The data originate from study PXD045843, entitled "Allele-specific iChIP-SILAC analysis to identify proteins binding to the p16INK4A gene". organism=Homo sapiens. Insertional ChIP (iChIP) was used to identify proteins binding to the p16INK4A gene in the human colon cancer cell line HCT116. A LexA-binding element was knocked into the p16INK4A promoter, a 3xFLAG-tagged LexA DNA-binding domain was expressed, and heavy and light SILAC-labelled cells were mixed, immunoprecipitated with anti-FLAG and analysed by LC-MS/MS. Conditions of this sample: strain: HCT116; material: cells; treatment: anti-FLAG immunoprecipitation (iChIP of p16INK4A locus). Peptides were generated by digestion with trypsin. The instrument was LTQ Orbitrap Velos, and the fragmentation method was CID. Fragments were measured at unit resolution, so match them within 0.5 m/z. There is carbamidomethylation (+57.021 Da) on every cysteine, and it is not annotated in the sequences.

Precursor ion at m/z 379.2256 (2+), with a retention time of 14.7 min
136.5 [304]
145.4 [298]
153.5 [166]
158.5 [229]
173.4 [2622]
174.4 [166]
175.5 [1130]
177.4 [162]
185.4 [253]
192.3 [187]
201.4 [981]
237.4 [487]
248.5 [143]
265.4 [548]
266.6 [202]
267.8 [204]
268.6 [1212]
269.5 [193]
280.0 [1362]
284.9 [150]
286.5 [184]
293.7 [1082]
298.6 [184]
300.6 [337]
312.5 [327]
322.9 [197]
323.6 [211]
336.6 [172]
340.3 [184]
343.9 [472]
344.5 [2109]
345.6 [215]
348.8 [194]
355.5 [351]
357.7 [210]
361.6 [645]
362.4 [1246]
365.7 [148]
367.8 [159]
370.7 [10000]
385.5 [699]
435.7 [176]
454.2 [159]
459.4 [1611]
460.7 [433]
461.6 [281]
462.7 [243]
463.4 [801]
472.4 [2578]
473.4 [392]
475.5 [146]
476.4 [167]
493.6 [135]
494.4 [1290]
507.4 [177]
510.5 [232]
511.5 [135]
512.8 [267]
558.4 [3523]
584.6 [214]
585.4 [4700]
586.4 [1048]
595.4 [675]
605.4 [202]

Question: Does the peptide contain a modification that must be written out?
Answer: Yes: a heavy SILAC label on R7.

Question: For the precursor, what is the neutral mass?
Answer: Using (m/z − 1.00728) × 2, the mass is 756.437 Da.

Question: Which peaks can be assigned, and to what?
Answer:
185.4 y1
385.5 y3
472.4 y4
585.4 y5
293.7 y5^2
173.4 b2
355.5 b4-H2O
370.7 precursor-H2O^2
473.4 y4 13C
586.4 y5 13C

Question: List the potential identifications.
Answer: ATLSSIR[Label:13C(6)15N(4)] - very high, 98%